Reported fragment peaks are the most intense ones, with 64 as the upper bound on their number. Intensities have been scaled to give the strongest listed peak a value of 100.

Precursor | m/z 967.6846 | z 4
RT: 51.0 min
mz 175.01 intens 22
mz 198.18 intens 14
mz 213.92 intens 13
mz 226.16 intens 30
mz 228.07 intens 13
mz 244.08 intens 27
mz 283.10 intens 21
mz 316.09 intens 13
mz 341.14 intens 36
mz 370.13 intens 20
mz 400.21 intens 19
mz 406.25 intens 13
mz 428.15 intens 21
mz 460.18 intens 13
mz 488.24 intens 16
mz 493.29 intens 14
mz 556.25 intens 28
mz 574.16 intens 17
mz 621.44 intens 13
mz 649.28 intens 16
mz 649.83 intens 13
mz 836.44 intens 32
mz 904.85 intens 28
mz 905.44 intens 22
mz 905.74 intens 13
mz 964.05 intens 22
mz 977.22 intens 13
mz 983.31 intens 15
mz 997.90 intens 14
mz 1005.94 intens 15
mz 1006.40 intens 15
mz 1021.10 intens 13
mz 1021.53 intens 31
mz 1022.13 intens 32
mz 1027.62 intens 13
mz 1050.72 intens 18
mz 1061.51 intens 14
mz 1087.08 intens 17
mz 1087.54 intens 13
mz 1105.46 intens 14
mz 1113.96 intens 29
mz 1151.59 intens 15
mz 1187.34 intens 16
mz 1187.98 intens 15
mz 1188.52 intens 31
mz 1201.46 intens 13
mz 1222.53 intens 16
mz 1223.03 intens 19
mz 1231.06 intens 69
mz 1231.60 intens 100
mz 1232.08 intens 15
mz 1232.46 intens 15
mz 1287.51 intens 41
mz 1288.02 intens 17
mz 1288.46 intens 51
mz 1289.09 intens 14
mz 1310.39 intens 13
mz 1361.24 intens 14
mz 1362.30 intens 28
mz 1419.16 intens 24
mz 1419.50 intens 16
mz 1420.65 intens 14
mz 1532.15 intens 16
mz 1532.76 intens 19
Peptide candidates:
  SSSGSSVQSPQDFLSFTDSDLRNDSYSHSQQSSATK	90%
Modified residues: none; Elemental formula: C159H243N47O66; Mass error: -0.3 ppm; Intensity explained: 27%; Backbone bonds with an ion: 10 of 35; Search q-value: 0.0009; Precursor neutral mass: 3866.709 Da; Stretches of unproven order: S3-D12, T17-D18, S19-D24, S25-H28, S29-Q30, Q31-K36
Assignments:
mz 175.01 intens 22 b2
mz 198.18 intens 14 ?
mz 213.92 intens 13 ?
mz 226.16 intens 30 ?
mz 228.07 intens 13 ?
mz 244.08 intens 27 b3-H2O
mz 283.10 intens 21 ?
mz 316.09 intens 13 ?
mz 341.14 intens 36 ?
mz 370.13 intens 20 ?
mz 400.21 intens 19 ?
mz 406.25 intens 13 y4 or b5
mz 428.15 intens 21 ?
mz 460.18 intens 13 ?
mz 488.24 intens 16 ?
mz 493.29 intens 14 y5 or b6
mz 556.25 intens 28 ?
mz 574.16 intens 17 ?
mz 621.44 intens 13 y6
mz 649.28 intens 16 ?
mz 649.83 intens 13 ?
mz 836.44 intens 32 y8
mz 904.85 intens 28 ?
mz 905.44 intens 22 ?
mz 905.74 intens 13 ?
mz 964.05 intens 22 b19-H2O²⁺
mz 977.22 intens 13 ?
mz 983.31 intens 15 ?
mz 997.90 intens 14 ?
mz 1005.94 intens 15 y18²⁺
mz 1006.40 intens 15 ?
mz 1021.10 intens 13 ?
mz 1021.53 intens 31 y27³⁺ or b20-H2O²⁺
mz 1022.13 intens 32 ?
mz 1027.62 intens 13 ?
mz 1050.72 intens 18 ?
mz 1061.51 intens 14 ?
mz 1087.08 intens 17 ?
mz 1087.54 intens 13 ?
mz 1105.46 intens 14 ?
mz 1113.96 intens 29 y20²⁺
mz 1151.59 intens 15 ?
mz 1187.34 intens 16 ?
mz 1187.98 intens 15 y21²⁺
mz 1188.52 intens 31 ?
mz 1201.46 intens 13 ?
mz 1222.53 intens 16 ?
mz 1223.03 intens 19 ?
mz 1231.06 intens 69 y22²⁺
mz 1231.60 intens 100 ?
mz 1232.08 intens 15 ?
mz 1232.46 intens 15 ?
mz 1287.51 intens 41 y23²⁺
mz 1288.02 intens 17 ?
mz 1288.46 intens 51 ?
mz 1289.09 intens 14 ?
mz 1310.39 intens 13 y12
mz 1361.24 intens 14 y24²⁺
mz 1362.30 intens 28 ?
mz 1419.16 intens 24 ?
mz 1419.50 intens 16 ?
mz 1420.65 intens 14 ?
mz 1532.15 intens 16 ?
mz 1532.76 intens 19 ?

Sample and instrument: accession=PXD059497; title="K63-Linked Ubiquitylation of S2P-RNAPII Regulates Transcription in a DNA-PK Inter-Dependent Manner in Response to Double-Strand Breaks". Sample source (organism): Homo sapiens. Conditions of this sample: strain: U2OS; material: cell lysate immunoprecipitate; treatment: neocarzinostatin; time: 2 h; antibody: control IgG; extract: immunoprecipitation, on-bead digestion. Digestion was done with trypsin. The instrument was Orbitrap Fusion Lumos, and the fragmentation method was HCD. Fragment m/z values are accurate only to about 0.5.